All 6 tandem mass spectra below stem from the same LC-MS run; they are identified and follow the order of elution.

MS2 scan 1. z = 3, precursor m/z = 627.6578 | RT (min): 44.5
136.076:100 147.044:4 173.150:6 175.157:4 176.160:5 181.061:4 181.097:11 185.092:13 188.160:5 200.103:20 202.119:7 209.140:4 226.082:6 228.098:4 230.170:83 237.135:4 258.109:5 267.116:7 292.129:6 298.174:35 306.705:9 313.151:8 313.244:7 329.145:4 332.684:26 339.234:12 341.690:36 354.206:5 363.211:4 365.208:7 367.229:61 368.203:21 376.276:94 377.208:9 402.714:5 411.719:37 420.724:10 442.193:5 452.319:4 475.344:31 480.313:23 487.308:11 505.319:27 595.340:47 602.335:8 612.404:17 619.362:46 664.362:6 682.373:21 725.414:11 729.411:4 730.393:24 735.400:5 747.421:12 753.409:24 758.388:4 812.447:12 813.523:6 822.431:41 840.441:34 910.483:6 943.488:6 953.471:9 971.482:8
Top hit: (+229.16)-HIDSASMYQNEK(+229.16) [0.99]
Molecular formula: C75[13C]8H131N19[15N]2O26S
Explained intensity: 81%
Protein: Estradiol 17 beta-dehydrogenase 5 (Akr1c6, P70694)
Residues whose order the peaks leave open: none
Identified fragments: 136.076 imm(Y); 376.276 y1; 230.170 whole tag; 367.229 b1; 595.340 b3; 619.362 y3; 822.431 b6-H2O; 411.719 b6-H2O++; 341.690 b4++; 298.174 b3++; 840.441 b6; 505.319 y2; 332.684 b4-H2O++; 730.393 y4-NH3; 753.409 b5; 480.313 b2; 368.203 b5-H2O++; 682.373 b4; 812.447 a6; 747.421 y4; 339.234 a1; 487.308 y2-H2O; 725.414 a5; 420.724 b6++; 377.208 b5++; 953.471 b7-H2O; 602.335 y3-NH3; 971.482 b7; 365.208 y4-H2O++; 664.362 b4-H2O; 292.129 internal YQ; 943.488 a7; 910.483 y5; 735.400 b5-H2O; 452.319 a2; 729.411 y4-H2O

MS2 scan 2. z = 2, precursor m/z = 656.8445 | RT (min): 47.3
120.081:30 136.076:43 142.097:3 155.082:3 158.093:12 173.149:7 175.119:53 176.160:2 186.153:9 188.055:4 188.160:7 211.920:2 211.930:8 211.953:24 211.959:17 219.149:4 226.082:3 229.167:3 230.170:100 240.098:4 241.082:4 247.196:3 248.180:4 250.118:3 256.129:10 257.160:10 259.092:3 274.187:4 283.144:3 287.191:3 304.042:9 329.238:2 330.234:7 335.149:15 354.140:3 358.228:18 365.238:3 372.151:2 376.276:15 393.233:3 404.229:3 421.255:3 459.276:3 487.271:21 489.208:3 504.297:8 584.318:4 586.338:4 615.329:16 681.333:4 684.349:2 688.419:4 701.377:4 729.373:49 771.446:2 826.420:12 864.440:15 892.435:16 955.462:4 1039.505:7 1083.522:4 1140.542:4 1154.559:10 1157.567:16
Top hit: (+229.16)-QEQNYFVR [0.99]
Molecular formula: C56[13C]4H90N15[15N]O17
Explained intensity: 65%
Protein: Perilipin-3 (Plin3, Q9DBG5)
Residues whose order the peaks leave open: none
Identified fragments: 230.170 whole tag; 175.119 y1; 729.373 b4; 136.076 imm(Y); 120.081 imm(F); 487.271 b2; 358.228 b1; 892.435 b5; 615.329 b3; 864.440 a5; 158.093 y1-NH3; 826.420 y6; 257.160 y2-NH3; 330.234 a1; 1039.505 b6; 701.377 a4; 955.462 y7; 274.187 y2; 584.318 y4; 681.333 y5-NH3; 354.140 internal EQN-H2O; 459.276 a2; 404.229 y3-NH3; 421.255 y3; 372.151 internal EQN

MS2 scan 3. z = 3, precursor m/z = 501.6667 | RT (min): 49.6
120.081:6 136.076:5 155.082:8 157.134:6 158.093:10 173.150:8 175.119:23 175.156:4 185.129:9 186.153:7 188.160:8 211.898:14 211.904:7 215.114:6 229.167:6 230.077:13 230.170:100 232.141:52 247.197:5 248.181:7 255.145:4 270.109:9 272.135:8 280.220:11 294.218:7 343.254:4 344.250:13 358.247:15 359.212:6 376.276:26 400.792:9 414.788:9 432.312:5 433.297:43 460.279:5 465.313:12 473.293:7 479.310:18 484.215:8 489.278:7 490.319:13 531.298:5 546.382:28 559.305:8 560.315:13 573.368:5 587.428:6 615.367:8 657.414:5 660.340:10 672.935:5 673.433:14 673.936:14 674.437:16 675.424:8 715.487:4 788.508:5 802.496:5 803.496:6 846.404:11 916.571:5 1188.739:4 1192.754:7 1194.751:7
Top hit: (+229.16)-K(+229.16)QLELGK(+229.16) [0.99]
Molecular formula: C60[13C]12H126N13[15N]3O17
Explained intensity: 37%
Protein: Alpha-1-acid glycoprotein 1 (Orm1, Q60590)
Residues whose order the peaks leave open: none
Identified fragments: 230.170 whole tag; 433.297 y2; 546.382 y3; 376.276 y1; 479.310 b4++; 358.247 b2++; 414.788 b3++; 675.424 y4; 294.218 b1++; 587.428 b1; 916.571 y6; 788.508 y5; 657.414 y4-H2O; 715.487 b2
Likely also present: (+229.16)-ETAEADVASLNR [z=3] - 175.119 y1; 489.278 y4; 531.298 b3; 560.315 y5; 660.340 b4; 846.404 b6

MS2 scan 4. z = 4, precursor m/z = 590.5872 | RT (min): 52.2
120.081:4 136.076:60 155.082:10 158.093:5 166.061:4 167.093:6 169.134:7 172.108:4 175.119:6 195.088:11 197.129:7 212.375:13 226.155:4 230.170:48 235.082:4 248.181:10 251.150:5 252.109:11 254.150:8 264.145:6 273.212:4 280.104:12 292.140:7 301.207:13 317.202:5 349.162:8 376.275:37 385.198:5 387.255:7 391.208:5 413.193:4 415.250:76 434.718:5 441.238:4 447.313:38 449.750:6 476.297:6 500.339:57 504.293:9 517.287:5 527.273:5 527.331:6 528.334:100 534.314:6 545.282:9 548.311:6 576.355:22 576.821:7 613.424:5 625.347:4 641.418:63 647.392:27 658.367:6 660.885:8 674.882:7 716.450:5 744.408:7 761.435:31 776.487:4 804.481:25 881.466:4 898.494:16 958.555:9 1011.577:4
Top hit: (+229.16)-ANIIYPGHGPVIHNAEAK(+229.16) [0.99]
Molecular formula: C102[13C]8H173N27[15N]2O28
Explained intensity: 84%
Protein: Endoribonuclease LACTB2 (Lactb2, Q99KR3)
Residues whose order the peaks leave open: P6-G7
Identified fragments: 528.334 b3; 415.250 b2; 641.418 b4; 136.076 imm(Y); 500.339 a3; 230.170 whole tag; 447.313 y2; 376.275 y1; 761.435 y5; 647.392 y4; 804.481 b5; 576.355 y3; 898.494 y6; 301.207 b1; 195.088 internal GH; 252.109 internal HN; 155.082 internal PG; 545.282 internal PGHGPV; 958.555 b7; 349.162 internal PGHG; 254.150 internal GPV; 674.882 b11++; 576.821 b9++; 744.408 y5-NH3; 387.255 a2; 197.129 internal PV; 169.134 internal PV-CO; 292.140 internal PGH; 167.093 internal GH-CO; 548.311 b8++; 449.750 y6++; 613.424 a4; 391.208 internal HGPV; 251.150 internal IH; 441.238 y6-NH3++; 625.347 b10++; 1011.577 y7; 273.212 a1; 881.466 y6-NH3; 776.487 a5

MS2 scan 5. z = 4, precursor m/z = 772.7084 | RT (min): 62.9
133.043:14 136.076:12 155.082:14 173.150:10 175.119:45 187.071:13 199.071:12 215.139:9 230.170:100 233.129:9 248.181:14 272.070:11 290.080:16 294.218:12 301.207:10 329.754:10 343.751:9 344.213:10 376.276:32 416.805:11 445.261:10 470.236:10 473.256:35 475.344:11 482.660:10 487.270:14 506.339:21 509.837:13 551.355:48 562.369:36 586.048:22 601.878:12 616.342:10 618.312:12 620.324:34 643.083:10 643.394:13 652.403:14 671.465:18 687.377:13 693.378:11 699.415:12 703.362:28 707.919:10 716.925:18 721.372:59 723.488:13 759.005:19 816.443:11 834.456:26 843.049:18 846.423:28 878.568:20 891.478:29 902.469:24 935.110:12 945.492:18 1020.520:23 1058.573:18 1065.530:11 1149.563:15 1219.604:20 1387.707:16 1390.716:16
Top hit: (+229.16)-K(+229.16)VISTTK(+229.16)APAAIGPYSQAVQVDR [0.99]
Molecular formula: C130[13C]12H238N33[15N]3O39
Explained intensity: 35%
Protein: 2-iminobutanoate/2-iminopropanoate deaminase (Rida, P52760)
Residues whose order the peaks leave open: I3-K7, P9-A10, G13-P14, S16-Q17, V19-D22
Identified fragments: 230.170 whole tag; 175.119 y1; 562.369 b10+++; 902.469 y8; 586.048 b11+++; 506.339 b8+++; 878.568 b11++; 1219.604 y11; 759.005 b8++; 843.049 b10++; 723.488 b7++; 687.377 y6; 935.110 b12++; 294.218 b1++; 136.076 imm(Y); 1065.530 y9; 616.342 y5; 482.660 b7+++; 343.751 b2++

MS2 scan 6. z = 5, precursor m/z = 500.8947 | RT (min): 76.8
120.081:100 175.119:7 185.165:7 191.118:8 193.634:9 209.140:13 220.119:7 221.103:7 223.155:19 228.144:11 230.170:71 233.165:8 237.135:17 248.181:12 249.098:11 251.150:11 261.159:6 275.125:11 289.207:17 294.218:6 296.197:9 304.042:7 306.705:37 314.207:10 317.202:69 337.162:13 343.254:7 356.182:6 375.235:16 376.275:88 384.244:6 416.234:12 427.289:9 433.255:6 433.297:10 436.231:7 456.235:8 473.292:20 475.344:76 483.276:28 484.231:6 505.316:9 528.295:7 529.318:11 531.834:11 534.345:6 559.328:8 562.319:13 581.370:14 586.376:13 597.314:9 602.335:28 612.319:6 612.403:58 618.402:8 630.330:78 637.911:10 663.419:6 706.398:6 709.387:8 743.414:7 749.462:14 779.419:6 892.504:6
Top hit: (+229.16)-SPSELFAQHIVTIVHHVK(+229.16) [0.99]
Molecular formula: C110[13C]8H188N28[15N]2O29
Explained intensity: 76%
Protein: Thyroid hormone receptor-associated protein 3 (Thrap3, Q569Z6)
Residues whose order the peaks leave open: P2-E4, F6-H9, T12-V14
Identified fragments: 120.081 imm(F); 376.275 y1; 630.330 b4; 475.344 y2; 230.170 whole tag; 317.202 b1; 612.403 y3; 306.705 y3++; 483.276 b3-H2O; 602.335 a4; 473.292 a3; 223.155 internal HI-CO; 237.135 internal VH; 289.207 a1; 375.235 y4++; 749.462 y4; 581.370 y8++; 209.140 internal VH-CO; 337.162 internal AQH; 275.125 internal HH; 531.834 y7++; 251.150 internal HI; 637.911 y9++; 314.207 internal IVT; 296.197 internal IVT-H2O; 427.289 internal IVTI; 233.165 internal LF-CO; 743.414 b5; 612.319 b4-H2O; 261.159 internal LF; 484.231 internal FAQH

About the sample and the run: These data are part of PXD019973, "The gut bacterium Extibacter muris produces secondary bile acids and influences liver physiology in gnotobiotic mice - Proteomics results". This one is from Mus musculus. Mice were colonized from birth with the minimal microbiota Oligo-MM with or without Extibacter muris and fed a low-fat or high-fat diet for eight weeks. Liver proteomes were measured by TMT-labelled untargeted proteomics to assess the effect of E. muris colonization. The sample: material: liver. Protein digestion was performed with trypsin. Tandem mass spectra were obtained on Q Exactive HF.